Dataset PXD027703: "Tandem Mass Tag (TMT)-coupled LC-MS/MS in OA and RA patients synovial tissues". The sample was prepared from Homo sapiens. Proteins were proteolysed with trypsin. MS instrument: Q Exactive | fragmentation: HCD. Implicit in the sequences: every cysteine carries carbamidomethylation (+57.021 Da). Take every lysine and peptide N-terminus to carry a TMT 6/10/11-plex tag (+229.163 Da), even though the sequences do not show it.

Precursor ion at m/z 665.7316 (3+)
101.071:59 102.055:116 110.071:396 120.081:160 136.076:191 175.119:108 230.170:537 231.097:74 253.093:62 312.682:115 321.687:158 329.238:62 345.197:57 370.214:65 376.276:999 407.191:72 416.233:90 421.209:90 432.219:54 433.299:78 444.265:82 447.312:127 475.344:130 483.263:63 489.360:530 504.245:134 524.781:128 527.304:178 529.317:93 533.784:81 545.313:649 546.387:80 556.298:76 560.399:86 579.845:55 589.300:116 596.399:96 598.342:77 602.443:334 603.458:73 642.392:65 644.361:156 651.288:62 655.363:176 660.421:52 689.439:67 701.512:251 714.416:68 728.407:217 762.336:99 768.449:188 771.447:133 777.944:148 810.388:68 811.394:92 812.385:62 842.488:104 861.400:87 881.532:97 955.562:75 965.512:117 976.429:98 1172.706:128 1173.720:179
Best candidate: DVTPPPETEVVLIK (prob. 0.99)
Elemental formula: C86[13C]8H157N17[15N]2O27
Theoretical neutral mass: 1994.1705 Da
Bond coverage: 8 of 13
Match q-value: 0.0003
Fragment matches: 102.06 [imm. E], 230.17 [tag ion], 345.20 [b1], 376.28 [y1], 421.21 [PPPE internal], 444.27 [b2], 489.36 [y2], 527.30 [b3-H2O], 545.31 [b3], 602.44 [y3], 701.51 [y4], 965.51 [b7]